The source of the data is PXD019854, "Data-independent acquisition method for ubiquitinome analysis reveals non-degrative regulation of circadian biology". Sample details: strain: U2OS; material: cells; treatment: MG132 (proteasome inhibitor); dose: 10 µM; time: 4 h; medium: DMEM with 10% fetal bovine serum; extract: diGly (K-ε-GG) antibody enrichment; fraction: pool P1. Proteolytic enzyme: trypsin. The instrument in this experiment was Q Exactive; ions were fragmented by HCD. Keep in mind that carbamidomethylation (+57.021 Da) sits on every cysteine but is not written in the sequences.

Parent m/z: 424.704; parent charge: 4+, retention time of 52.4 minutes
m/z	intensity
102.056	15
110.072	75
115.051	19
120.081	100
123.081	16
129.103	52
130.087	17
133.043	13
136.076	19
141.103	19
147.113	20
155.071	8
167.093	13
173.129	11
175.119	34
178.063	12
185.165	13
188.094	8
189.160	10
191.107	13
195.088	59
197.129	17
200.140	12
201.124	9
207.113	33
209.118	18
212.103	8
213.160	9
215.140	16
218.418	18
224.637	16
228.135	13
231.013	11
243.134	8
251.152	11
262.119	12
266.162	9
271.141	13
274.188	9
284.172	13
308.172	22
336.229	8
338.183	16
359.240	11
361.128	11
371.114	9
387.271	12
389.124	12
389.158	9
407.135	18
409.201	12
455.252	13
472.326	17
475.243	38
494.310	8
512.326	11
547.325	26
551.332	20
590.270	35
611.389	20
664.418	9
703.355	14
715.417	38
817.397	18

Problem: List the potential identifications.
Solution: CK(+114.04)IESFNIDHYR, probability 0.99

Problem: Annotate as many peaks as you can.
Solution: immonium E 102.06, immonium H 110.07, immonium F 120.08, a1 133.04, immonium Y 136.08, y1 175.12, y2 338.18, y6++ 409.20, y3 475.24, y4 590.27, y5 703.36, y6 817.40